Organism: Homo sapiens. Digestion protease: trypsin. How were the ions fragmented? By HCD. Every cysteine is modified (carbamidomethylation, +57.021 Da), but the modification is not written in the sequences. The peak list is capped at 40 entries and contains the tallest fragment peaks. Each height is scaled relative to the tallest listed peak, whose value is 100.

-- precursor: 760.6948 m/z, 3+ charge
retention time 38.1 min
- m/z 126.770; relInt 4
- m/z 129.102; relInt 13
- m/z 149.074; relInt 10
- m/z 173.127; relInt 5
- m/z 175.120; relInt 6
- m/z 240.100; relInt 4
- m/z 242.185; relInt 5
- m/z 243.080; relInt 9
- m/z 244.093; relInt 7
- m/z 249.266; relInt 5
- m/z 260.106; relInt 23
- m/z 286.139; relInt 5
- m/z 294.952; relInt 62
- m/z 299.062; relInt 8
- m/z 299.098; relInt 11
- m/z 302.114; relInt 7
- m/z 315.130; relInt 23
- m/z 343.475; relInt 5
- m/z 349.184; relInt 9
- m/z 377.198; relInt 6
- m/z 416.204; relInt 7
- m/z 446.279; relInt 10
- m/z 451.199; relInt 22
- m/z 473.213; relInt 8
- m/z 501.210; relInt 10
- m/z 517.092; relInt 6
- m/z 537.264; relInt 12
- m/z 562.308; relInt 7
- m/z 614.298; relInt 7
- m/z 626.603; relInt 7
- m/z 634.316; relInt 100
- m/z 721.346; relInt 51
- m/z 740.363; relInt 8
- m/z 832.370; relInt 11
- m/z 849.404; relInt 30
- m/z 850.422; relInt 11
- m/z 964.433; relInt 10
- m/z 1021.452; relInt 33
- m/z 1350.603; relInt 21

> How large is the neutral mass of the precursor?
2279.063 Da, calculated as (m/z − 1.00728) × 3.

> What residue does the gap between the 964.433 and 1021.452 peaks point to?
The separation is 57.019, consistent with glycine (G) at residue mass 57.021.

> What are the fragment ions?
175.120 [y1+] | 242.185 [internal LK] | 243.080 [b2-NH3+] | 244.093 [internal N(+0.98)Q] | 260.106 [b2+] | 286.139 [internal LGN(+0.98)] | 349.184 [y3+] | 416.204 [y8-H2O++] | 537.264 [y5+] | 634.316 [y6+] | 721.346 [y7+] | 832.370 [y8-NH3+] | 849.404 [y8+] | 964.433 [y9+] | 1021.452 [y10+] | 1350.603 [y13+]

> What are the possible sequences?
1) MQNDSILKSELGN(+0.98)QSPSTSSR: 98%

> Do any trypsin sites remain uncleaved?
The count is 1, after K8.

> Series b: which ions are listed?
b2.

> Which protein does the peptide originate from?
Torsin-1A-interacting protein 1 (TOR1AIP1, Q5JTV8), residues 301 to 321.